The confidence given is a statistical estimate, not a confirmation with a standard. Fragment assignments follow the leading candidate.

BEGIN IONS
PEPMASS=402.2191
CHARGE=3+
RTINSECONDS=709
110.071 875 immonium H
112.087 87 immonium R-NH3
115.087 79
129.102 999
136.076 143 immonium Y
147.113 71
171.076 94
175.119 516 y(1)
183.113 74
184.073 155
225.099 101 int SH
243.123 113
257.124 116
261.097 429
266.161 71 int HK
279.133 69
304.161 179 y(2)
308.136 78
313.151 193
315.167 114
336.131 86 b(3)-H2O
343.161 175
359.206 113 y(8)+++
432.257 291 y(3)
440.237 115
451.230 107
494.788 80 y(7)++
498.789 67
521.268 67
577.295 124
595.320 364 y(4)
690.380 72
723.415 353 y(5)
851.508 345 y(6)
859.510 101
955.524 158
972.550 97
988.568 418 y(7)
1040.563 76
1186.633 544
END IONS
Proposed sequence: ESHKKYKER (0.99)
Modifications: none; Precursor error: -0.5 ppm; Share of listed intensity explained: 48%; Bonds covered: 8 of 8; Species: Homo sapiens; Neutral mass: 1203.635 Da

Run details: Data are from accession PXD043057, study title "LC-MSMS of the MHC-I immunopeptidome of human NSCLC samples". The sample analysed here came from Homo sapiens. Sample conditions: material: lung tumor tissue; clinical group: non-small cell lung carcinoma; extract: MHC class I immunoprecipitation (W6/32), eluted peptides. The peptides were not produced by a protease digestion step. Mass spectrometer: orbitrap.